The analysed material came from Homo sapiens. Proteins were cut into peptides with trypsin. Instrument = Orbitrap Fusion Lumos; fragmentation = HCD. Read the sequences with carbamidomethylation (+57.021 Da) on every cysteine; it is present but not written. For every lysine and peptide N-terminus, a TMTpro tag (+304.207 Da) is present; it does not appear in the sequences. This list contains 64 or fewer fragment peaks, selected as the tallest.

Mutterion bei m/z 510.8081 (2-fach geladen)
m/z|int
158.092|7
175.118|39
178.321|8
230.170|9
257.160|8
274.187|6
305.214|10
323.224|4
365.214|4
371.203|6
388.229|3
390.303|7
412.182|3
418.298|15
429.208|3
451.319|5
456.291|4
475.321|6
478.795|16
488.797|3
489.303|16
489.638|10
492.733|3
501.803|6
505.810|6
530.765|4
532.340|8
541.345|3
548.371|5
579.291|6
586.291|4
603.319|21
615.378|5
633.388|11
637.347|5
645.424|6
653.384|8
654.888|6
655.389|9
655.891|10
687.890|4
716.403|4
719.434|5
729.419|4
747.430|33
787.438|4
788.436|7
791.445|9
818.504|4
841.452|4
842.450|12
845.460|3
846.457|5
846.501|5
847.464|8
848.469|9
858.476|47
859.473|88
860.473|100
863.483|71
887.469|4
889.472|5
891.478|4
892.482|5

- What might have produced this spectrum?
  IGGTNVR
Posterior probability: 0.99

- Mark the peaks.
  y1 (175.118) | b5 (747.430) | y6 (603.319) | b1 (418.298) | b4 (633.388) | cleaved tag (305.214) | y2-NH3 (257.160) | b3 (532.340) | y1-NH3 (158.092) | a1 (390.303) | y3-NH3 (371.203) | y2 (274.187) | b2 (475.321) | prec-H2O++ (501.803) | a5 (719.434) | b6 (846.501) | b4-H2O (615.378) | y6-NH3 (586.291) | a6 (818.504) | b5-H2O (729.419) | y3 (388.229)

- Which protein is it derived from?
  Eukaryotic initiation factor 4A-I (EIF4A1, P60842), residues 135 to 141; it is shared, with other genes numbering 1.

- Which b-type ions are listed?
  b1, b2, b3, b4, b5 and b6.

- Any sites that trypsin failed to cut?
  None were missed.